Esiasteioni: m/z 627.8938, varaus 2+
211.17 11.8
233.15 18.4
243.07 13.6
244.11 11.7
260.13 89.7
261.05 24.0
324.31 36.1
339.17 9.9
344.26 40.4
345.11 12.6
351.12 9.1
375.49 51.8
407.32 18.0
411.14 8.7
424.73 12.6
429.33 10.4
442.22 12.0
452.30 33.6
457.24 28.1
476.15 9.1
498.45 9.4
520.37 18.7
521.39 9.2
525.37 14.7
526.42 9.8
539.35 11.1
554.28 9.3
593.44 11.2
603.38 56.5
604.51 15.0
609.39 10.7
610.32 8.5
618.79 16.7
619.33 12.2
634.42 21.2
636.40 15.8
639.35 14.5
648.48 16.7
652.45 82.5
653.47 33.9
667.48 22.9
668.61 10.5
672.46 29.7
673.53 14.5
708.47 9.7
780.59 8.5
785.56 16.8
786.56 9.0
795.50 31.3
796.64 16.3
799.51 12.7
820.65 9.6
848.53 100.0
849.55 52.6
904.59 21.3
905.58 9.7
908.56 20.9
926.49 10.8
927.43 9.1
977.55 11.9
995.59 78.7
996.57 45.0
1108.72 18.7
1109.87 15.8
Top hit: SLKPLLPVFLQ - 99%
Molecular formula: C62H103N13O14; Theoretical neutral mass: 1253.7747 Da; Matched intensity: 51%; Backbone bonds with an ion: 7 of 10; Neutral mass: 1253.773 Da; Termini: one end was not made by the enzyme
Peak assignments:
211.17 11.8 = ?
233.15 18.4 = ?
243.07 13.6 = ?
244.11 11.7 = ?
260.13 89.7 = y2
261.05 24.0 = ?
324.31 36.1 = ?
339.17 9.9 = ?
344.26 40.4 = ?
345.11 12.6 = ?
351.12 9.1 = ?
375.49 51.8 = b7++
407.32 18.0 = y3
411.14 8.7 = ?
424.73 12.6 = ?
429.33 10.4 = ?
442.22 12.0 = ?
452.30 33.6 = ?
457.24 28.1 = ?
476.15 9.1 = ?
498.45 9.4 = ?
520.37 18.7 = ?
521.39 9.2 = ?
525.37 14.7 = ?
526.42 9.8 = ?
539.35 11.1 = b5
554.28 9.3 = ?
593.44 11.2 = ?
603.38 56.5 = y5
604.51 15.0 = y5 iso1
609.39 10.7 = ?
610.32 8.5 = ?
618.79 16.7 = p-H2O++
619.33 12.2 = ?
634.42 21.2 = b6-H2O
636.40 15.8 = ?
639.35 14.5 = ?
648.48 16.7 = ?
652.45 82.5 = b6
653.47 33.9 = b6 iso1
667.48 22.9 = ?
668.61 10.5 = ?
672.46 29.7 = ?
673.53 14.5 = ?
708.47 9.7 = ?
780.59 8.5 = ?
785.56 16.8 = ?
786.56 9.0 = ?
795.50 31.3 = ?
796.64 16.3 = ?
799.51 12.7 = ?
820.65 9.6 = ?
848.53 100.0 = b8
849.55 52.6 = b8 iso1
904.59 21.3 = ?
905.58 9.7 = ?
908.56 20.9 = ?
926.49 10.8 = y8
927.43 9.1 = ?
977.55 11.9 = b9-H2O
995.59 78.7 = b9
996.57 45.0 = b9 iso1
1108.72 18.7 = b10
1109.87 15.8 = b10 iso1

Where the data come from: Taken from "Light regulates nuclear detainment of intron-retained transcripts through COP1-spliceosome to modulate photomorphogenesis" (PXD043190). Taxonomy: Arabidopsis thaliana. The sample was digested using trypsin. Measured on Orbitrap Fusion (HCD). Fragments were measured at unit resolution, so match them within 0.5 m/z.